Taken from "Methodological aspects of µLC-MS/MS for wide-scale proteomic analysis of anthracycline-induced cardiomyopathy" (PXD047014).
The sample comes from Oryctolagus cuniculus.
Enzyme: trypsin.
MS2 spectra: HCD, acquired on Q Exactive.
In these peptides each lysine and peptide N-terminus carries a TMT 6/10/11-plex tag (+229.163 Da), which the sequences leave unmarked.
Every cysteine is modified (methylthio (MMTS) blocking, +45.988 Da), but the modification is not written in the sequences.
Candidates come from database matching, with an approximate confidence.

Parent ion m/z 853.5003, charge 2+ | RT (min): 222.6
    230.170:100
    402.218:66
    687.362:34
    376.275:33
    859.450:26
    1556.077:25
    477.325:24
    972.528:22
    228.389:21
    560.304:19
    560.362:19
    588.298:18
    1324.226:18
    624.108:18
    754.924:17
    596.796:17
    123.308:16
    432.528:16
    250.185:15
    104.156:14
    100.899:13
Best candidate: GDWVTALASVTK
Match probability: 0.99
PTMs: only the fixed ones; Calculated mass: 1704.9816 Da; Cleavages seen: 7 of 11; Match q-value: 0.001; From protein: Titin (Q28733); Measured neutral mass: 1704.986 Da; Order not shown by the fragments: G1-D2, T5-A6, A8-V10
Ion assignments:
    230.170:100 [whole tag]
    402.218:66 [b_2]
    687.362:34 [b_4]
    376.275:33 [y_1]
    859.450:26 [b_6]
    1556.077:25 [unassigned]
    477.325:24 [y_2]
    972.528:22 [b_7]
    228.389:21 [unassigned]
    560.304:19 [a_3]
    560.362:19 [unassigned]
    588.298:18 [b_3]
    1324.226:18 [unassigned]
    624.108:18 [unassigned]
    754.924:17 [unassigned]
    596.796:17 [unassigned]
    123.308:16 [unassigned]
    432.528:16 [unassigned]
    250.185:15 [unassigned]
    104.156:14 [unassigned]
    100.899:13 [unassigned]